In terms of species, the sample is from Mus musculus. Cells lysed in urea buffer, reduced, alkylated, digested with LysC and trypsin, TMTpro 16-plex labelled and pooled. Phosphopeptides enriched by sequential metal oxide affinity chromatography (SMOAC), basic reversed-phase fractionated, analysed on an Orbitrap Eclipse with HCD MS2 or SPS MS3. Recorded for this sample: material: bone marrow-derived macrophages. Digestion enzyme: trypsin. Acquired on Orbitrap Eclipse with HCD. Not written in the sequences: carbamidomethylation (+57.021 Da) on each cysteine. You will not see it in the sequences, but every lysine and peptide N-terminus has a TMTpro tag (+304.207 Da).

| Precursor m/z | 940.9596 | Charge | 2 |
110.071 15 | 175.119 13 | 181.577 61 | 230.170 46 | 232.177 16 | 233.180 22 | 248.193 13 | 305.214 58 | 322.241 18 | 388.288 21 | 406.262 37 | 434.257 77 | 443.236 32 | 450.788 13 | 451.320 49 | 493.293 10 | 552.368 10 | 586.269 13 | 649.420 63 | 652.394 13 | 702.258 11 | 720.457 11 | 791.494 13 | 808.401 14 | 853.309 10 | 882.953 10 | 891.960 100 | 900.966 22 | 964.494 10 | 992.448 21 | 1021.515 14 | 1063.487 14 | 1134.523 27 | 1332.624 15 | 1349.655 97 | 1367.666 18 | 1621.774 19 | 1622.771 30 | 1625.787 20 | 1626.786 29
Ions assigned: {"y(1)+ +K": 451.320, "y(2)+ +T": 552.368, "y(3)+ +P": 649.420, "y(4)+ +A": 720.457, "y(5)+ +A": 791.494, "b(1)+ +T": 406.262, "b(2)+ +S": 493.293, "b(5)+ +AED": 808.401, "y(8)-NH3++": 586.269, "b(7)-H3PO4+": 992.448, "b(8)-H3PO4+": 1063.487, "b(9)-H3PO4+": 1134.523, "b(11)-H3PO4+": 1332.624, "whole tag": 305.214}
Peptide: TSAEDS[Phospho]DAAPTK
Posterior probability: 99%
Close rivals: none close
Mods: phosphorylation on S6
Formula: C63[13C]14H128N15[15N]4O32P
Calculated mass: 1879.9061 Da
Error: -0.8 ppm
Intensity explained: 32%
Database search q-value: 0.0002
Protein match: Nucleolar GTP-binding protein 2 (Gnl2, Q99LH1)